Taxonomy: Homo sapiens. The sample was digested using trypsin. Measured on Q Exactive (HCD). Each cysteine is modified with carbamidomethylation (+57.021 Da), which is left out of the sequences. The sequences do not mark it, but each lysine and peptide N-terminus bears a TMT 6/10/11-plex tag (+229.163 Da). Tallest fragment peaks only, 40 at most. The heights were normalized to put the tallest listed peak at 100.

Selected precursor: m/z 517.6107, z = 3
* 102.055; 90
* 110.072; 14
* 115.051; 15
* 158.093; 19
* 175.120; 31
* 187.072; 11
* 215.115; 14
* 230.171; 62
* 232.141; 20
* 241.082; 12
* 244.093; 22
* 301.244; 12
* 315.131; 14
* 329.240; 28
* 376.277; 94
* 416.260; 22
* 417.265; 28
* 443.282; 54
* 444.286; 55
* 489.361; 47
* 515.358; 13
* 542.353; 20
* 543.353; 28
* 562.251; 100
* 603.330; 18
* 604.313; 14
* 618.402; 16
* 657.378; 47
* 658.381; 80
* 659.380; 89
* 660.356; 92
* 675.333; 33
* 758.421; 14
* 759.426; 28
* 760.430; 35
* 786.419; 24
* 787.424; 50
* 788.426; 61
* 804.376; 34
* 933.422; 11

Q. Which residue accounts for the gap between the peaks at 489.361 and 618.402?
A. It works out to 129.041, which fits glutamate (E) (residue mass 129.043).

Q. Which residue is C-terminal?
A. Residue: lysine (K).

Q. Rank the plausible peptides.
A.
1. CGDLEEELK	99%

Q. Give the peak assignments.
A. 376.28 -> y1, 489.36 -> y2, 618.40 -> y3, 562.25 -> b3, 675.33 -> b4, 804.38 -> b5, 933.42 -> b6, 102.06 -> E immonium, 230.17 -> tag ion

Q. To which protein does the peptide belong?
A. Tropomyosin beta chain (TPM2, P07951), residues 190 to 198 (not unique: other genes encoding it, 1).

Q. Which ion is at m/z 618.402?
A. Identity of m/z 618.402: y3 - the last 3 residues (ELK), charge 1+.

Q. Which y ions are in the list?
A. y1, y2 and y3.